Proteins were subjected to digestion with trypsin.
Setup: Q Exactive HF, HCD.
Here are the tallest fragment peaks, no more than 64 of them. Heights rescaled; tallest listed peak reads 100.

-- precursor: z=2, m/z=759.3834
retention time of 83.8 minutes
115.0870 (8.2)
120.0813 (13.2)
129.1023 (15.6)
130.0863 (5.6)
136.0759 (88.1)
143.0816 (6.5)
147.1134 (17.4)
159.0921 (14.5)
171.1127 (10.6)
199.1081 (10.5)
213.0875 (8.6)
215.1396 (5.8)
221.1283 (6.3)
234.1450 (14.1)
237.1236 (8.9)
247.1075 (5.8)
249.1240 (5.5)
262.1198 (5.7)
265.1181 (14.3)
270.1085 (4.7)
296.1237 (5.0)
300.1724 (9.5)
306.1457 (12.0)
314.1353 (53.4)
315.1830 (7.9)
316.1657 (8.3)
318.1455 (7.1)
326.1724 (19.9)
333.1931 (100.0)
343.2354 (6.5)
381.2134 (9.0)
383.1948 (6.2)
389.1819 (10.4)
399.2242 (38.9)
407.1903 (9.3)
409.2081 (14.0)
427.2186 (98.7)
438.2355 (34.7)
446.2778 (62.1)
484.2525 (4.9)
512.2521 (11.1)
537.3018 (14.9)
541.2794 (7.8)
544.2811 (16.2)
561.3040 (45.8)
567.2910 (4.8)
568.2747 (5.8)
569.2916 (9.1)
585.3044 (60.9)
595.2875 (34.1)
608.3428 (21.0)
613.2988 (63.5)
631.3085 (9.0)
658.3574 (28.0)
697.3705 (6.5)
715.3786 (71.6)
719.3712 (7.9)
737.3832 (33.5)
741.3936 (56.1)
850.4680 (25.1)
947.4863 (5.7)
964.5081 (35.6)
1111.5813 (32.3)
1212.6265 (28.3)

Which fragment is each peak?
y1 +K at 147.1134, y2 +S at 234.1450, y3 +F at 381.2134, y4 +G at 438.2355, y5 +V at 537.3018, y6 +A at 608.3428, y7 +E at 737.3832, y8 +I at 850.4680, y9 +N at 964.5081, y10 +F at 1111.5813, y11 +T at 1212.6265, b2 +AA at 143.0816, b3 +Y at 306.1457, b4 +T at 407.1903, y1-H2O at 129.1023, y1-NH3 at 130.0863, y7-H2O at 719.3712, y9-NH3 at 947.4863, b4-H2O at 389.1819, a2 at 115.0870, imm. F at 120.0813, imm. Y at 136.0759

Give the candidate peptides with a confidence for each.
1) AAYTFNIEAVGFSK (confident, 99%)

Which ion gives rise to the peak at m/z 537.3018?
The ion observed at m/z 537.3018 is y5. It represents the last 5 residues (VGFSK), charge 1+.